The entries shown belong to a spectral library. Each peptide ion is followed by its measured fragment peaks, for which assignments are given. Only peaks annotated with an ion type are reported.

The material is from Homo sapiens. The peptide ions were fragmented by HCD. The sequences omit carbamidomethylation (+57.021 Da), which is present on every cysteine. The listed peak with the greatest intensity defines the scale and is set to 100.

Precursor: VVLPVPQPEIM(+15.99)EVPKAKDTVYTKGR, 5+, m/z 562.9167
197.129 : 27 <int(PV)>, 198.123 : 17 <int(PQ-CO)>, 199.108 : 20 <int(PE-CO)>, 199.144 : 63 <b2>
211.144 : 21 <int(LP)>, 226.119 : 100 <int(PQ)>, 227.103 : 36 <int(PE)>, 244.129 : 10 <int(KD)>
263.139 : 10 <int(VY)>, 310.213 : 30 <int(VLP)>, 312.228 : 24 <b3>, 340.187 : 13 <int(PEI)>
409.281 : 30 <b4>, 422.241 : 9 <int(PVPQ)>, 443.273 : 45 <y4-H2O>, 480.355 : 14 <a5>
508.350 : 48 <b5>, 605.404 : 10 <b6>, 606.335 : 26 <y5-H2O>, 616.265 : 13 <int(PEIM(+15.99)E)>
618.002 : 9 <y16³⁺>, 624.346 : 18 <y5>, 673.384 : 53 <y12-H2O²⁺>, 682.389 : 26 <y12²⁺>
693.371 : 94 <y18³⁺>, 715.331 : 14 <int(PEIM(+15.99)EV)>, 723.419 : 11 <y6>, 768.407 : 10 <y20³⁺>
787.438 : 10 <y14-H2O²⁺>, 806.450 : 9 <y7-H2O>, 824.463 : 11 <y7>, 860.959 : 15 <y15-H2O²⁺>
869.964 : 13 <y15²⁺>, 917.500 : 12 <y16-H2O²⁺>, 926.504 : 10 <y16²⁺>, 939.491 : 12 <y8>
1030.546 : 21 <y18-H2O²⁺>, 1039.556 : 17 <y18²⁺>
How sure: 0.99

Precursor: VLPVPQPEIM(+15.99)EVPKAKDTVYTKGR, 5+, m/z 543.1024
197.129 : 27 <int(PV)>, 198.123 : 12 <int(PQ-CO)>, 199.109 : 11 <int(PE-CO)>, 209.092 : 7 <int(PE-H2O)>
213.160 : 26 <b2>, 226.119 : 67 <int(PQ)>, 227.103 : 26 <int(PE)>, 294.181 : 28 <int(PVP)>
310.214 : 12 <b3>, 312.678 : 8 <y5²⁺>, 322.176 : 12 <int(PEI-H2O)>, 340.187 : 8 <int(PEI)>
393.214 : 15 <int(YTK)>, 409.283 : 12 <b4>, 422.241 : 13 <int(PVPQ)>, 455.262 : 12 <y12³⁺>
461.284 : 13 <y4>, 569.815 : 8 <y10²⁺>, 580.311 : 11 <y15³⁺>, 618.001 : 12 <y16³⁺>
624.347 : 28 <y5>, 682.390 : 48 <y12²⁺>, 693.371 : 100 <y18³⁺>, 715.337 : 8 <int(PEIM(+15.99)EV)>
723.418 : 8 <y6>, 731.920 : 8 <y13²⁺>, 768.414 : 13 <y20³⁺>, 796.446 : 10 <y14²⁺>
824.468 : 9 <y7>, 837.968 : 9 <y15-CH4SO²⁺>, 869.965 : 14 <y15²⁺>, 894.510 : 7 <y16-CH4SO²⁺>
926.495 : 9 <y16²⁺>, 939.487 : 10 <y8>, 1007.552 : 15 <y18-CH4SO²⁺>, 1039.549 : 33 <y18²⁺>
1363.767 : 10 <y12>
How sure: 0.99